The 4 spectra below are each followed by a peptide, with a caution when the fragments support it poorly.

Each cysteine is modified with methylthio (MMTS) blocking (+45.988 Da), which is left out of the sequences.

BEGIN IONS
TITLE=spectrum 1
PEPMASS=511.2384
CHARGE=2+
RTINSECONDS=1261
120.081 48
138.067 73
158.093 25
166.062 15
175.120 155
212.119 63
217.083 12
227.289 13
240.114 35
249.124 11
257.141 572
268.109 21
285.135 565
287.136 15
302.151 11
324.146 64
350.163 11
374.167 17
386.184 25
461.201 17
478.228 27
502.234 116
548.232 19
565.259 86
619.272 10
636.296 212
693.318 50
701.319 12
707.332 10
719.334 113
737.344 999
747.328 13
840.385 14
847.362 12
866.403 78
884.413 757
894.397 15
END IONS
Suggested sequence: HFTASSSER
Confidence in the match: confident
Competing matches: none close
Fragment ions:
ion	m/z
imm. F	120.081
y1-17	158.093
y1	175.120
internal SE	217.083
internal FT	249.124
a2	257.141
b2	285.135
y2-17	287.136
y3-17	374.167
b3	386.184
y4-17	461.201
y4	478.228
p-18^2+	502.234
y5-17	548.232
y5	565.259
y6-17	619.272
y6	636.296
y7-18	719.334
y7	737.344
b8	847.362
y8-18	866.403
y8	884.413

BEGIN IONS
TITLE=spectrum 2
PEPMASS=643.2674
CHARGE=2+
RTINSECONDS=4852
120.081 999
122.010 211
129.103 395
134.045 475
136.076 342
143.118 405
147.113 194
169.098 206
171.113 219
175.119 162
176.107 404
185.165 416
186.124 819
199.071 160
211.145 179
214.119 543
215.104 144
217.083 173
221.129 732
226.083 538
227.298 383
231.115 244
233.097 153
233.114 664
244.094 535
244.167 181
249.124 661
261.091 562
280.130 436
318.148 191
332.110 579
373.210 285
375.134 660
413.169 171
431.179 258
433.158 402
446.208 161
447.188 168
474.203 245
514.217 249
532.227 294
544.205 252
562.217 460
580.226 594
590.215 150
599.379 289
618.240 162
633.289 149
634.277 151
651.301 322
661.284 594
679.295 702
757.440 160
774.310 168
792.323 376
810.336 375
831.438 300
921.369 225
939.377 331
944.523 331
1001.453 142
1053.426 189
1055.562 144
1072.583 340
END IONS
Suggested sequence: FTSEDVMQ[+0.9840]NVD
Confidence in the match: leaning
Competing matches: FTSEDVMQN[+0.9840]VD (doubtful)
The doubt is over which residue is modified.
Fragment ions for the leading candidate:
ion	m/z
imm. F	120.081
y1	134.045
y2-18	215.104
a2	221.129
b2-18	231.115
y2	233.114
b2	249.124
b3-18	318.148
internal SED	332.110
internal MQ[+0.9840]N	375.134
internal SEDV	431.179
internal TSED	433.158
b4-18	447.188
internal VMQ[+0.9840]N	474.203
b5-18	562.217
b5	580.226
y5-17	590.215
a6	651.301
b6-18	661.284
b6	679.295
b7-18	792.323
b7	810.336
b8-18	921.369
b8	939.377
b9	1053.426

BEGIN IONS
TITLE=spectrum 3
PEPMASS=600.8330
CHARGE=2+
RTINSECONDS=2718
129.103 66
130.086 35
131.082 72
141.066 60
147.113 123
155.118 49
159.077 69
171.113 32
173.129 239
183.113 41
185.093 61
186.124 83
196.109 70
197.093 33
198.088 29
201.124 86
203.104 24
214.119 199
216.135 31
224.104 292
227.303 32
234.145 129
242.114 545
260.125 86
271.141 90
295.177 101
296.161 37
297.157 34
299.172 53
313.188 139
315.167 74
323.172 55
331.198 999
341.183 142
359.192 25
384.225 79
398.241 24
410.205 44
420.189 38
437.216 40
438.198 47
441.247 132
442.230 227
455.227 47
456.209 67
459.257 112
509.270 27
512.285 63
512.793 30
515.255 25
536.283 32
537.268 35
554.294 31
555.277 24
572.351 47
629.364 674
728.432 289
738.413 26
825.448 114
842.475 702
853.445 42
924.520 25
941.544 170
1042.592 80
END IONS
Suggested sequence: GTTVNVGIQPSK
Confidence in the match: confident
Competing matches: none close
Fragment ions:
ion	m/z
y1-18	129.103
y1-17	130.086
a2	131.082
b2-18	141.066
y1	147.113
b2	159.077
internal GI	171.113
internal TV-28	173.129
internal TV-18	183.113
internal PS	185.093
internal VN-28	186.124
internal TV	201.124
internal TT	203.104
internal VN	214.119
y2-18	216.135
y2	234.145
b3-18	242.114
b3	260.125
internal NVG	271.141
internal TVN-18	297.157
internal GIQ	299.172
y3-18	313.188
internal TVN	315.167
y3	331.198
b4-18	341.183
b4	359.192
internal NVGI	384.225
internal VGIQ	398.241
y4-18	441.247
y4-17	442.230
b5-18	455.227
b5-17	456.209
y4	459.257
y10-18^2+	512.793
b6-18	554.294
b6-17	555.277
y6	629.364
y7	728.432
y8-17	825.448
y8	842.475
b9-17	853.445
y9-17	924.520
y9	941.544
y10	1042.592

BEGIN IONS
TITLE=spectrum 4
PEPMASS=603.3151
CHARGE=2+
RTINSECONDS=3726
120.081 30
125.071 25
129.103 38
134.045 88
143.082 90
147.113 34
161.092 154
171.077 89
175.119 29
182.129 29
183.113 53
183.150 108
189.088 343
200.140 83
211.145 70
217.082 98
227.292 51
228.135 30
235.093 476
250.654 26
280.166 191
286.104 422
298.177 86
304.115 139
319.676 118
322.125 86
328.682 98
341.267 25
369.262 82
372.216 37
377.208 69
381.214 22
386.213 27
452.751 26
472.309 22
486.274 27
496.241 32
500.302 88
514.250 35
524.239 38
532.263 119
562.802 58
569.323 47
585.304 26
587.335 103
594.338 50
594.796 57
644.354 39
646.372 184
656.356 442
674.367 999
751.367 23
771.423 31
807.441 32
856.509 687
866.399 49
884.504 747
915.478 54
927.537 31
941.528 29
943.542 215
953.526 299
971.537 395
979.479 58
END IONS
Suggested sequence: RVIMSSPLSTD
Confidence in the match: confident
Competing matches: none close
Fragment ions:
ion	m/z
y1	134.045
internal ST-28	161.092
internal ST-18	171.077
internal PL-28	183.150
internal ST	189.088
internal PL	211.145
y2-18	217.082
y2	235.093
internal SPL-18	280.166
internal SPL	298.177
y3-18	304.115
y3	322.125
b6-18^2+	328.682
a3	341.267
b3	369.262
b7-18^2+	377.208
b7^2+	386.213
a4	472.309
b9^2+	486.274
b4	500.302
y5-18	514.250
y5	532.263
b5-18	569.323
b5	587.335
p-17^2+	594.796
a6	646.372
b6-18	656.356
b6	674.367
b7	771.423
a8	856.509
b8	884.504
a9	943.542
b9-18	953.526
b9	971.537

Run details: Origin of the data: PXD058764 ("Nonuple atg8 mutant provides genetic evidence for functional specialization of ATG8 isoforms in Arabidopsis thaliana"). The sample was prepared from Arabidopsis thaliana. Conditions of this sample: strain: Col-0; material: seedlings, 7-day-old; extract: streptavidin pull-down of biotinylated proteins, on-bead trypsin digest. Digest: trypsin. MS2 spectra: HCD, acquired on Orbitrap Exploris 480.